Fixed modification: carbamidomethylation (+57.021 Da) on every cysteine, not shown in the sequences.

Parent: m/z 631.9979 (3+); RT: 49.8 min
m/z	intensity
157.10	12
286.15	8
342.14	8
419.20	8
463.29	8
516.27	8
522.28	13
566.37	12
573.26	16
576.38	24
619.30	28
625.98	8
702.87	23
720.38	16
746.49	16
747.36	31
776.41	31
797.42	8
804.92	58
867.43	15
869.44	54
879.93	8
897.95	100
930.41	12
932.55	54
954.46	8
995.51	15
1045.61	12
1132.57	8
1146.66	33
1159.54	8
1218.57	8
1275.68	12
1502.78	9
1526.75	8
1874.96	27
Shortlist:
1) VGEGFEETLGEAVISTKK [toss-up, 50%]
2) VGEGFEETLGEAVLSTKK [toss-up, 50%]
Peak labels, assuming the first: 463.29: y(4), 576.38: y(5), 746.49: y(7), 932.55: y(9), 1045.61: y(10), 1146.66: y(11), 702.87: y(13)^2, 776.41: y(14)^2, 804.92: y(15)^2, 869.44: y(16)^2, 897.95: y(17)^2, 625.98: precursor-H2O^3

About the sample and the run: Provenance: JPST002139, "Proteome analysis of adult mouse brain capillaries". Sample: Mus musculus. Recorded for this sample: time: adult. The protease used was trypsin. Mass spectrometer used: TripleTOF 5600.